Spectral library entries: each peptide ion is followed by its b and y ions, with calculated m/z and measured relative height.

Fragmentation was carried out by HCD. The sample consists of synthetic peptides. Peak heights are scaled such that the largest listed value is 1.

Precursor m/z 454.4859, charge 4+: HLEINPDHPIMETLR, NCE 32
175.1190 : 0.16 (y1)
251.1503 : 0.67 (b2)
288.2030 : 0.11 (y2)
380.1928 : 0.70 (b3)
389.2507 : 0.34 (y3)
403.5413 : 0.06 (y10 3+)
430.2390 : 0.15 (y7 2+)
478.7329 : 0.10 (b8 2+)
493.2769 : 0.48 (b4)
498.7684 : 0.24 (y8 2+)
518.2933 : 0.39 (y4)
527.2593 : 0.05 (b9 2+)
556.2819 : 0.07 (y9 2+)
583.8013 : 0.10 (b10 2+)
604.8082 : 0.54 (y10 2+)
607.3198 : 0.09 (b5)
649.3338 : 0.47 (y5)
661.8297 : 0.03 (y11 2+)
762.4178 : 0.13 (y6)
819.3995 : 0.04 (b7)
859.4706 : 1.00 (y7)
956.4584 : 0.02 (b8)
996.5295 : 0.10 (y8)
1111.5564 : 0.02 (y9)

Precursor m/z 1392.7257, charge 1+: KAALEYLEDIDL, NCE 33
200.1394 : 0.04 (b2)
271.1765 : 0.22 (b3)
384.2605 : 0.38 (b4)
513.3031 : 0.73 (b5)
604.2825 : 0.02 (y5)
676.3665 : 0.88 (b6)
717.3665 : 0.03 (y6)
789.4505 : 0.76 (b7)
880.4299 : 0.02 (y7)
918.4931 : 0.49 (b8)
1033.5200 : 1.00 (b9)
1146.6041 : 0.34 (b10)
1261.6311 : 0.23 (b11)

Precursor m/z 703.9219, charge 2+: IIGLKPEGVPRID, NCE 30
134.0448 : 0.01 (y1)
227.1754 : 0.11 (b2)
284.1969 : 0.36 (b3)
397.2809 : 0.12 (b4)
441.7376 : 0.03 (y8 2+)
500.2827 : 0.06 (y4)
505.7851 : 0.15 (y9 2+)
525.3759 : 0.04 (b5)
562.3271 : 0.01 (y10 2+)
580.8611 : 0.03 (b11 2+)
590.8379 : 0.16 (y11 2+)
637.4032 : 0.03 (b12 2+)
647.3799 : 0.10 (y12 2+)
656.3726 : 0.08 (y6)
751.4713 : 0.01 (b7)
785.4152 : 0.02 (y7)
882.4680 : 1.00 (y8)
907.5612 : 0.03 (b9)
1010.5629 : 0.14 (y9)
1180.6685 : 0.13 (y11)

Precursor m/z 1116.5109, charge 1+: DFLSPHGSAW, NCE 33
205.0972 : 0.13 (y1)
263.1026 : 0.22 (b2)
276.1343 : 0.02 (y2)
376.1867 : 0.19 (b3)
420.1878 : 0.04 (y4)
463.2187 : 0.14 (b4)
557.2466 : 0.50 (y5)
560.2715 : 0.06 (b5)
654.2994 : 1.00 (y6)
697.3304 : 0.24 (b6)
741.3315 : 0.20 (y7)
754.3519 : 0.16 (b7)
841.3839 : 0.25 (b8)
854.4155 : 0.04 (y8)
912.4210 : 0.15 (b9)
1001.4839 : 0.04 (y9)

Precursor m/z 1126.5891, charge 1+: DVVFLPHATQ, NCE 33
147.0764 : 0.04 (y1)
215.1026 : 0.16 (b2)
248.1241 : 0.02 (y2)
314.1711 : 0.56 (b3)
319.1612 : 0.03 (y3)
456.2201 : 0.17 (y4)
461.2395 : 0.25 (b4)
553.2729 : 1.00 (y5)
574.3235 : 0.07 (b5)
666.3569 : 0.11 (y6)
671.3763 : 0.02 (b6)
808.4352 : 0.08 (b7)
813.4254 : 0.03 (y7)
879.4723 : 0.07 (b8)
980.5200 : 0.03 (b9)

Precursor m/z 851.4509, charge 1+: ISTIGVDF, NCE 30
166.0863 : 0.11 (y1)
201.1234 : 0.23 (b2)
281.1132 : 1.00 (y2)
302.1711 : 0.71 (b3)
380.1816 : 0.09 (y3)
415.2551 : 0.11 (b4)
437.2031 : 0.11 (y4)
472.2766 : 0.34 (b5)
550.2871 : 0.29 (y5)
571.3450 : 0.11 (b6)
651.3348 : 0.09 (y6)
686.3719 : 0.06 (b7)

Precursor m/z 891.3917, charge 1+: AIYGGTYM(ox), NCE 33
166.0532 : 0.59 (y1)
185.1284 : 0.11 (b2)
329.1166 : 1.00 (y2)
348.1918 : 0.06 (b3)
430.1642 : 0.11 (y3)
462.2347 : 0.01 (b5)
487.1857 : 0.05 (y4)
544.2072 : 0.10 (y5)
563.2824 : 0.05 (b6)
707.2705 : 0.15 (y6)
726.3457 : 0.01 (b7)

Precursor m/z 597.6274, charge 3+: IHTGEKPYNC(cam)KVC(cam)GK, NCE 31
147.1128 : 0.04 (y1)
204.1343 : 0.08 (y2)
251.1503 : 0.71 (b2)
352.1979 : 0.09 (b3)
364.1649 : 0.16 (y3)
433.2046 : 0.01 (y7 2+)
463.2333 : 0.06 (y4)
463.7402 : 0.01 (b8 2+)
538.2620 : 0.02 (b5)
563.2626 : 0.13 (y9 2+)
627.3101 : 0.10 (y10 2+)
666.3569 : 0.02 (b6)
691.8314 : 0.02 (y11 2+)
720.3421 : 0.23 (y12 2+)
751.3589 : 0.06 (y6)
770.8660 : 1.00 (y13 2+)
822.8847 : 0.02 (b14 2+)
839.3954 : 0.05 (y14 2+)
865.4019 : 0.06 (y7)
1028.4652 : 0.04 (y8)
1125.5179 : 0.25 (y9)

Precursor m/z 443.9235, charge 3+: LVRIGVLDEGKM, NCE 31
150.0583 : 0.11 (y1)
213.1598 : 0.04 (b2)
270.1868 : 0.04 (b5 2+)
278.1533 : 0.11 (y2)
335.1747 : 0.22 (y3)
346.6678 : 0.05 (y6 2+)
369.2609 : 0.06 (b3)
464.2173 : 0.22 (y4)
498.2979 : 0.03 (b9 2+)
539.3664 : 0.42 (b5)
559.3054 : 0.11 (y10 2+)
579.2443 : 0.52 (y5)
608.8395 : 0.17 (y11 2+)
638.4348 : 1.00 (b6)
692.3284 : 0.17 (y6)
751.5189 : 0.06 (b7)
866.5458 : 0.03 (b8)

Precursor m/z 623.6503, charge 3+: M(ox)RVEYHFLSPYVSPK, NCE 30
147.1128 : 0.07 (y1)
244.1656 : 0.48 (y2)
331.1976 : 0.28 (y3)
345.6947 : 0.05 (y6 2+)
348.1627 : 0.03 (b5 2+)
416.6922 : 1.00 (b6 2+)
490.2263 : 0.50 (b7 2+)
532.2548 : 0.19 (b4)
546.7684 : 0.14 (b8 2+)
587.8164 : 0.06 (y10 2+)
590.2844 : 0.33 (b9 2+)
593.3293 : 0.17 (y5)
669.3481 : 0.07 (y11 2+)
690.3821 : 0.37 (y6)
695.3181 : 0.45 (b5)
720.3425 : 0.17 (b11 2+)
769.8766 : 0.10 (b12 2+)
777.4141 : 0.51 (y7)
813.3927 : 0.28 (b13 2+)
832.3770 : 0.21 (b6)
890.4982 : 0.41 (y8)
1037.5667 : 0.20 (y9)